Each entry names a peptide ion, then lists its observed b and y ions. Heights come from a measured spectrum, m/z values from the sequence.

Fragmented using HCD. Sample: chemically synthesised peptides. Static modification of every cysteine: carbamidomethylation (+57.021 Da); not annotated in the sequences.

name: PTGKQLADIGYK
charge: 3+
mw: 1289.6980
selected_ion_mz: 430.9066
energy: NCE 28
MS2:
[597.330]=100.0 [y11^2] [480.282]=69.6 [y4] [666.346]=69.6 [y6] [595.309]=60.7 [y5]
[367.198]=48.1 [y3] [779.430]=39.2 [y7] [147.113]=34.2 [y1] [546.806]=34.2 [y10^2]
[406.219]=24.0 [b8^2] [313.187]=20.3 [b6^2] [907.488]=20.3 [y8] [384.224]=19.0 [b4]
[199.108]=17.7 [b2] [310.176]=17.7 [y2] [512.283]=13.9 [b5] [518.295]=13.9 [y9^2]
[256.645]=6.3 [b5^2] [348.706]=6.3 [b7^2] [811.431]=6.3 [b8] [981.536]=6.3 [b10]
[454.248]=3.8 [y8^2] [491.272]=3.8 [b10^2] [696.404]=3.8 [b7] [256.129]=2.5 [b3]
[462.761]=2.5 [b9^2] [625.367]=2.5 [b6] [192.616]=1.3 [b4^2] [390.219]=1.3 [y7^2]

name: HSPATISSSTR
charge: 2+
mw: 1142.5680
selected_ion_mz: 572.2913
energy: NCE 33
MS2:
[919.484]=100.0 [y9] [225.098]=83.0 [b2] [1006.516]=18.0 [y10] [751.394]=7.0 [y7]
[537.263]=6.0 [y5] [822.432]=6.0 [y8] [460.246]=5.0 [y9^2] [650.347]=4.0 [y6]
[175.119]=3.0 [y1] [503.762]=3.0 [y10^2] [450.231]=1.0 [y4]

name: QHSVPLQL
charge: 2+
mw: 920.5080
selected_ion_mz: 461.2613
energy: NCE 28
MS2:
[452.225]=100.0 [b4] [662.362]=72.0 [b6] [275.143]=69.0 [b5^2] [549.278]=33.0 [b5]
[132.102]=28.0 [y1] [260.160]=22.0 [y2] [331.685]=15.0 [b6^2] [790.421]=15.0 [b7]
[266.125]=14.0 [b2] [470.297]=11.0 [y4] [353.157]=10.0 [b3] [395.714]=6.0 [b7^2]
[226.616]=2.0 [b4^2] [373.245]=1.0 [y3]

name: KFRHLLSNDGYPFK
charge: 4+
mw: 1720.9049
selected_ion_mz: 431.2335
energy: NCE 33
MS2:
[391.234]=100.0 [y3] [294.181]=49.0 [y2] [196.121]=38.0 [y3^2] [584.815]=36.0 [b10^2]
[147.113]=35.0 [y1] [498.791]=24.0 [b8^2] [398.253]=18.0 [b6^2] [556.304]=16.0 [b9^2]
[441.769]=12.0 [b7^2] [341.711]=8.0 [b5^2] [276.171]=7.0 [b2] [554.297]=7.0 [y4]
[682.415]=4.0 [b5] [371.205]=3.0 [b9^3] [569.331]=3.0 [b4] [577.298]=3.0 [y10^2]
[611.319]=3.0 [y5] [795.499]=3.0 [b6] [277.652]=2.0 [y4^2] [285.169]=2.0 [b4^2]
[432.272]=2.0 [b3]

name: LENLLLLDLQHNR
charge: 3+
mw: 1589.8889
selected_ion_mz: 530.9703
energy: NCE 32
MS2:
[895.474]=100.0 [y7] [782.390]=96.0 [y6] [1008.559]=73.0 [y8] [243.134]=71.0 [b2]
[561.325]=64.0 [y9^2] [357.177]=62.0 [b3] [667.363]=58.0 [y5] [504.783]=56.0 [y8^2]
[448.241]=48.0 [y7^2] [426.221]=45.0 [y3] [554.279]=39.0 [y4] [674.888]=35.0 [y11^2]
[1121.643]=28.0 [y9] [289.162]=18.0 [y2] [391.699]=18.0 [y6^2] [617.867]=18.0 [y10^2]
[470.261]=17.0 [b4] [334.185]=12.0 [y5^2] [739.410]=12.0 [y12^2] [175.119]=10.0 [y1]
[583.345]=10.0 [b5] [213.614]=4.0 [y3^2] [696.429]=4.0 [b6] [1234.727]=2.0 [y10]
[277.643]=1.0 [y4^2]

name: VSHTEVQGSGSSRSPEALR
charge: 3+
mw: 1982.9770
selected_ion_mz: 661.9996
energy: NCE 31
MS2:
[830.916]=100.0 [y16^2] [780.392]=52.4 [y15^2] [715.871]=29.5 [y14^2] [666.337]=22.9 [y13^2]
[602.307]=16.4 [y12^2] [324.167]=13.1 [b3] [899.446]=13.1 [y17^2] [175.119]=6.6 [y1]
[425.214]=6.6 [b4] [942.962]=6.6 [y18^2] [554.257]=4.9 [b5] [653.325]=4.9 [b6]
[187.108]=3.3 [b2] [359.240]=3.3 [y3] [672.367]=3.3 [y6] [781.384]=3.3 [b7]
[813.379]=1.6 [b16^2] [848.898]=1.6 [b17^2]

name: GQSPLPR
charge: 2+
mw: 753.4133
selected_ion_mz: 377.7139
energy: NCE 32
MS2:
[482.309]=100.0 [y4] [569.341]=96.0 [y5] [272.172]=57.0 [y2] [186.087]=50.0 [b2]
[241.658]=26.0 [y4^2] [385.256]=18.0 [y3] [175.119]=12.0 [y1] [273.119]=9.0 [b3]
[285.174]=2.0 [y5^2]

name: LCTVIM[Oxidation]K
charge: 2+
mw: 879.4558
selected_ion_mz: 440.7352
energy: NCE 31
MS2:
[607.348]=100.0 [y5] [294.148]=63.0 [y2] [407.232]=59.0 [y3] [767.379]=54.0 [y6]
[274.122]=41.0 [b2] [506.301]=26.0 [y4] [384.193]=19.0 [y6^2] [147.113]=12.0 [y1]
[474.238]=9.0 [b4]

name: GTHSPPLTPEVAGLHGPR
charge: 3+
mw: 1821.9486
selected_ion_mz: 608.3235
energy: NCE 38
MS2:
[1032.558]=100.0 [y10] [707.395]=97.0 [y7] [806.463]=65.0 [y8] [636.358]=64.0 [y6]
[329.193]=33.0 [y3] [466.252]=33.0 [y4] [935.506]=33.0 [y9] [383.167]=28.0 [b4]
[175.119]=23.0 [y1] [296.135]=23.0 [b3] [690.357]=20.0 [b7] [516.783]=19.0 [y10^2]
[720.902]=16.0 [y14^2] [791.405]=16.0 [b8] [233.630]=14.0 [y4^2] [1343.743]=12.0 [y13]
[579.336]=11.0 [y5] [480.220]=10.0 [b5] [1133.606]=10.0 [y11] [289.140]=9.0 [b6^2]
[272.172]=8.0 [y2] [403.735]=8.0 [y8^2] [567.307]=8.0 [y11^2] [240.614]=7.0 [b5^2]
[354.201]=7.0 [y7^2] [1017.500]=7.0 [b10] [318.682]=4.0 [y6^2] [468.257]=3.0 [y9^2]
[594.306]=2.0 [b12^2]

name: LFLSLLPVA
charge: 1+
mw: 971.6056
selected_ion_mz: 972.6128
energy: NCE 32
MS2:
[461.276]=100.0 [b4] [286.176]=97.8 [y3] [261.160]=75.5 [b2] [574.360]=75.5 [b5]
[374.244]=71.1 [b3] [399.260]=35.5 [y4] [189.123]=11.1 [y2]

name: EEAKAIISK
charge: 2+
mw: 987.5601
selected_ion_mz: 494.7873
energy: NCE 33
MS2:
[234.145]=100.0 [y2] [147.113]=69.0 [y1] [531.350]=52.0 [y5] [730.482]=37.0 [y7]
[347.229]=29.0 [y3] [529.262]=24.0 [b5] [259.092]=23.0 [b2] [642.346]=20.0 [b6]
[365.745]=19.0 [y7^2] [659.445]=19.0 [y6] [460.313]=17.0 [y4] [430.266]=14.0 [y8^2]
[330.226]=8.0 [y6^2] [755.430]=6.0 [b7] [458.225]=5.0 [b4] [330.130]=4.0 [b3]
[842.462]=4.0 [b8] [859.525]=4.0 [y8]

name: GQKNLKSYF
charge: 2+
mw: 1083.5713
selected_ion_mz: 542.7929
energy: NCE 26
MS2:
[460.253]=100.0 [b8^2] [899.499]=87.0 [y7] [450.253]=77.0 [y7^2] [771.404]=75.0 [y6]
[186.087]=53.0 [b2] [166.086]=47.0 [y1] [541.309]=45.0 [b5] [669.404]=44.0 [b6]
[329.150]=42.0 [y2] [544.277]=35.0 [y4] [756.436]=27.0 [b7] [919.500]=23.0 [b8]
[657.361]=20.0 [y5] [428.225]=14.0 [b4] [416.182]=13.0 [y3] [314.182]=9.0 [b3]
[514.282]=7.0 [y8^2] [378.722]=6.0 [b7^2] [335.206]=5.0 [b6^2]

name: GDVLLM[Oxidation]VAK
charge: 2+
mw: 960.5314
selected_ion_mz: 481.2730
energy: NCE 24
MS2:
[577.338]=100.0 [y5] [690.422]=98.0 [y6] [272.124]=49.0 [b3] [464.254]=22.0 [y4]
[395.249]=20.0 [y7^2] [789.490]=18.0 [y7] [385.208]=11.0 [b4] [173.056]=9.0 [b2]
[147.113]=8.0 [y1] [218.150]=7.0 [y2] [317.218]=6.0 [y3] [345.715]=5.0 [y6^2]
[498.292]=3.0 [b5] [645.328]=2.0 [b6] [744.396]=2.0 [b7] [815.433]=2.0 [b8]